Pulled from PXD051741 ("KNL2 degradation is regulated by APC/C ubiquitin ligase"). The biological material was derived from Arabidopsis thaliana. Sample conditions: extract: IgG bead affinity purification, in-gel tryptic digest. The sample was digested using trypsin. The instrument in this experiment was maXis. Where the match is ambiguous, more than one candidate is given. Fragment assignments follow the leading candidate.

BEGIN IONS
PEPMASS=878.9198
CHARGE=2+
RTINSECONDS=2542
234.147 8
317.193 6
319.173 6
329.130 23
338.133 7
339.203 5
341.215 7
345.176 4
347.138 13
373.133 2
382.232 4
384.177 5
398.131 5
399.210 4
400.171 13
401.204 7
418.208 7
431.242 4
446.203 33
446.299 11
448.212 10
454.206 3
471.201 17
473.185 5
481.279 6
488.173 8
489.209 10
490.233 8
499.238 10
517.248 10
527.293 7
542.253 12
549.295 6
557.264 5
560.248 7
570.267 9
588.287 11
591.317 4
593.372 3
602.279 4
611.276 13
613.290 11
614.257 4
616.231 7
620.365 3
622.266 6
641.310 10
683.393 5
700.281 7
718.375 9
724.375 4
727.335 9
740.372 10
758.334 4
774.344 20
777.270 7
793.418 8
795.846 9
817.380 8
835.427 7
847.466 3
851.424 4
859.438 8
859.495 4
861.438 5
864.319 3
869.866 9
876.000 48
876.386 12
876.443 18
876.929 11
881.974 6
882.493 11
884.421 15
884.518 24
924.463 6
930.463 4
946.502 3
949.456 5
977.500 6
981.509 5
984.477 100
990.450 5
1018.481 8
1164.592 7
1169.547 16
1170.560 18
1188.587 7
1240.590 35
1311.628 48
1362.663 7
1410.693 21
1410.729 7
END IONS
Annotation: 611.276: y5; 774.344: y6; 984.477: y8; 1169.547: y10; 1240.590: y11; 1311.628: y12; 1410.693: y13; 347.138: b3; 446.203: b4; 517.248: b5; 588.287: b6; 329.130: b3-H2O; 499.238: b5-H2O; 570.267: b6-H2O; 641.310: b7-H2O; 418.208: a4; 341.215: int VVAA; 1170.560: y10 isotope
Call: C(cam)SVVAAANPIYGTYDR (0.90)
Elemental formula: C76H117N21O25S | Precursor error: +0.0 ppm | Share of listed intensity explained: 41% | Bonds covered: 7 of 15 | Precursor neutral mass: 1755.825 Da | Order not shown by the fragments: C1-V3, A7-N8, P9-I10, G12-R16